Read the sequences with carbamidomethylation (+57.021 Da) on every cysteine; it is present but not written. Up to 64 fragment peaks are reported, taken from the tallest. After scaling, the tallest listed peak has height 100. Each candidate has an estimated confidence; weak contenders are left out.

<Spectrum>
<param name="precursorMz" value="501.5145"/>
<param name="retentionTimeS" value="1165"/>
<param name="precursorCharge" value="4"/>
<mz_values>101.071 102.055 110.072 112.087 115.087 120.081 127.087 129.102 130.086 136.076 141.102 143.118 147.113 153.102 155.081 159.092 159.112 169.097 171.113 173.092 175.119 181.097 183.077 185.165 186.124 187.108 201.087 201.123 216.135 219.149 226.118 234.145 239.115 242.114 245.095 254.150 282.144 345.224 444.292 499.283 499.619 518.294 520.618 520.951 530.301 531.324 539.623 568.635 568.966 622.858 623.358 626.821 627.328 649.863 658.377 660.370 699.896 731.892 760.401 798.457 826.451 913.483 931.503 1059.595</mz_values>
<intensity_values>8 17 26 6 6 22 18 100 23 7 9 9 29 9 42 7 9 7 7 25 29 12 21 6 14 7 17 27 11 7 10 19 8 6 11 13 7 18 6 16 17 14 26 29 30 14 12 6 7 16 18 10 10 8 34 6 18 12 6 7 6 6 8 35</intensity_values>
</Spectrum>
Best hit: EAVSGPM(+15.99)AGKPFRPQSLSK
Posterior probability: 99%
Modifications: oxidation on M7 | Formula: C87H143N25O27S | Theoretical neutral mass: 2002.0306 Da | Error: -0.8 ppm | Intensity explained: 56% | Cleavages seen: 10 of 18 | Protein match: Uncharacterized protein FLJ45252 (Q6ZSR9) | Residues: 270-288 | Measured neutral mass: 2002.029 Da | Order not fixed by the main ion series: E1-A2, G9-K10, P11-L17
Fragment annotation:
ion	m/z
y1-H2O	129.10
y9	1059.60
y12++	658.38
y9++	530.30
y14+++ M+1	520.95
y1	147.11
y14+++	520.62
a2	173.09
y1-NH3	130.09
Imm-F	120.08
b2-H2O	183.08
y2	234.15
y11++ M+1	623.36
y13-CH4SO++	699.90
a1	102.06
b2	201.09
y11++	622.86
y15+++	539.62
y13++	731.89
y2-H2O	216.14
Imm-Q	101.07
y12-NH3++	649.86
y16+++ M+1	568.97
b3-H2O	282.14
y16+++	568.64
Imm-R-NH3	112.09
SGP internal	242.11

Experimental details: Sample: Homo sapiens. The digesting enzyme was trypsin. Note that fragmentation was by HCD.